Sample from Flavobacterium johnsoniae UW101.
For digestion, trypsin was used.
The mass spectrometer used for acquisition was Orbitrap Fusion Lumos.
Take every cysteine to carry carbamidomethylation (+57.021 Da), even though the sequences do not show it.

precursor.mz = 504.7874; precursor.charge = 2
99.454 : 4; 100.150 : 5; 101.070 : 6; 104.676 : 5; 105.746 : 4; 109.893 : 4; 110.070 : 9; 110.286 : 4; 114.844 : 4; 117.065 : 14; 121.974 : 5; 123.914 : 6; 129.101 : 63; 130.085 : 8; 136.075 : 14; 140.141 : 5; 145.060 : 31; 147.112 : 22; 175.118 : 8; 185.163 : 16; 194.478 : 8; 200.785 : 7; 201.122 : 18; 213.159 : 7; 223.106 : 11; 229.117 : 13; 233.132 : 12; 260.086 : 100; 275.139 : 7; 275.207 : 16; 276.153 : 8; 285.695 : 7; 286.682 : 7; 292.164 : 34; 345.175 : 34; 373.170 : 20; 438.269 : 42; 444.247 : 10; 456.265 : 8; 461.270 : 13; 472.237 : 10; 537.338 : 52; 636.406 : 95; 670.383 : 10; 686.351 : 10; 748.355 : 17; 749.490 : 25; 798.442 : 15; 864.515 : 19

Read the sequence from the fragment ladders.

Given a precursor m/z of 504.7874 and a charge of 2+, the neutral mass equals 1007.560 Da.

y-ion ladder, read starting at the C-terminus, from H2O plus a proton (19.018):
y1 147.112: +128.094 = K
y2 275.207: +128.095 = K
y3 438.269: +163.062 = Y
y4 537.338: +99.069 = V
y5 636.406: +99.068 = V
y6 749.490: +113.084 = L/I
y7 864.515: +115.025 = D
Remaining mass between the last y ion and MH+: 144.05 = a gap consistent with G + S

Start at 1.007 (a proton) and follow the b series from the N-terminus:
b2 145.060: +144.053 = a gap consistent with G + S
b3 260.086: +115.026 = D
b4 373.170: +113.084 = L/I
b5 472.237: +99.067 = V

Result: (144.053 Da)DLVVYKK, incomplete where a mass is shown. Each L may be isoleucine.

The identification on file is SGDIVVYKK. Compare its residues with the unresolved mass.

SG accounts for the 144.053 gap (calc. 144.053).
Whole peptide: calculated 1007.565 Da, measured 1007.560.

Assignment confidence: very strong
Matched peaks: a2 117.065, y1-H2O 129.101, y1-NH3 130.085, imm(Y) 136.075, b2 145.060, y1 147.112, IV-CO internal 185.163, DI-CO internal 201.122, IV internal 213.159, DI internal 229.117, b3 260.086, y2 275.207, YK internal 292.164, a4 345.175, b4 373.170, y3 438.269, y8^2 461.270, b5 472.237, y4 537.338, y5 636.406, y6 749.490, y7 864.515